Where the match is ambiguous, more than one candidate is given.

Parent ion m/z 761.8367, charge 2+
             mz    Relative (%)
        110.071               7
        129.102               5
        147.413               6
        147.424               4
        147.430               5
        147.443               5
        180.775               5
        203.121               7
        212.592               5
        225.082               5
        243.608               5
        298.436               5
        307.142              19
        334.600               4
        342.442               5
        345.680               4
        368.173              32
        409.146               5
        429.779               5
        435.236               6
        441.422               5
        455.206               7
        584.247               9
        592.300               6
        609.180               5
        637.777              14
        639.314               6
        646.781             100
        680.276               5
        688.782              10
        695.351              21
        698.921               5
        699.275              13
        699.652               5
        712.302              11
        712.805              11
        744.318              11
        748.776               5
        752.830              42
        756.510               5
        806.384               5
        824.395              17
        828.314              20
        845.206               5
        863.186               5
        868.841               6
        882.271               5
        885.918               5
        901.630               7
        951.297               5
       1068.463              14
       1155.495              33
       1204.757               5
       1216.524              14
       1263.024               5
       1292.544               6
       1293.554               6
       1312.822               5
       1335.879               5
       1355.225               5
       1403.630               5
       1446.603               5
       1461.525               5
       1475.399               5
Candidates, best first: {"VMHSEDEPYKC(cam)K": 0.99}
PTMs: carbamidomethylation on C11 | Molecular formula: C64H99N17O22S2 | Theoretical neutral mass: 1521.6592 Da | Bond coverage: 10 of 11 | Residues the ladder does not order: P8-Y9
Assignments: Imm-H at 110.071, y1-H2O at 129.102, a2 at 203.121, y2 at 307.142, b3 at 368.173, y3 at 435.236, b4 at 455.206, b5 at 584.247, y10-H2O²⁺ at 637.777, y10²⁺ at 646.781, b11²⁺ at 688.782, y5 at 695.351, b6 at 699.275, y11²⁺ at 712.302, y11²⁺+i at 712.805, precursor-H2O²⁺ at 752.830, y6-H2O at 806.384, y6 at 824.395, b7 at 828.314, y8 at 1068.463, y9 at 1155.495, b10 at 1216.524, y10 at 1292.544, y10+i at 1293.554

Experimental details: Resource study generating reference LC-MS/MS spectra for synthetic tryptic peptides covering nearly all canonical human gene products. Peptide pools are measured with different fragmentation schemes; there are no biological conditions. The sample: run type: standard. The method of fragmentation was HCD. Sample: chemically synthesised peptides.